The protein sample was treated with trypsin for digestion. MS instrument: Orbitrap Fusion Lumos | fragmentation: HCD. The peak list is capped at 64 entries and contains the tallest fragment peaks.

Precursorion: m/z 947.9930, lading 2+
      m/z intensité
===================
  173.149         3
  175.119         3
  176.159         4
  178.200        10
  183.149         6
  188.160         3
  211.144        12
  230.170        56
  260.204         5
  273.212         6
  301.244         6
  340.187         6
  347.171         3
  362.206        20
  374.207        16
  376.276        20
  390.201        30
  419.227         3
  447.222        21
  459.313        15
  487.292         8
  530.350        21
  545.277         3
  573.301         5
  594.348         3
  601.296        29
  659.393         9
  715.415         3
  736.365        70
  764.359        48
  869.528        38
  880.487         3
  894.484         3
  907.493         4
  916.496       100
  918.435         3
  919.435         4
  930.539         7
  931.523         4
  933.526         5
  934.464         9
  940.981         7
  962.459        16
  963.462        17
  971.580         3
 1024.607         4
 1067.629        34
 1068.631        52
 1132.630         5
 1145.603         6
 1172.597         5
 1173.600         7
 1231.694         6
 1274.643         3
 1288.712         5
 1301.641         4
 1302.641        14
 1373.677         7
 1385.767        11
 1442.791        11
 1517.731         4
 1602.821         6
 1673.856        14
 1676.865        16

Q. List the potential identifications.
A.
#1 (tmt)-C(cam)GPGYPTPLEAM(ox)K(tmt) - secure

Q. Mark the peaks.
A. 916.50 y6-NH3, 736.37 a5, 230.17 tag ion, 764.36 b5, 869.53 y6-CH4SO, 1067.63 y8-CH4SO, 390.20 b1, 601.30 b4, 447.22 b2, 530.35 y3-CH4SO, 362.21 a1, 376.28 y1, 963.46 b7 isotope, 962.46 b7, 459.31 y2-CH4SO, 659.39 y4-CH4SO, 934.46 a7, 1173.60 b9 isotope, 340.19 internal PLE, 573.30 a4, 1172.60 b9, 933.53 y6, 1301.64 b10, 419.23 a2, 594.35 y3

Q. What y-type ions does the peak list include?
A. y1, y3 and y6.

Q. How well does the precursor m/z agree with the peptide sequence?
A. Theoretical m/z = 947.9940, thus error = -1.0 ppm.

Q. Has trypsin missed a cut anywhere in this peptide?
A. Zero.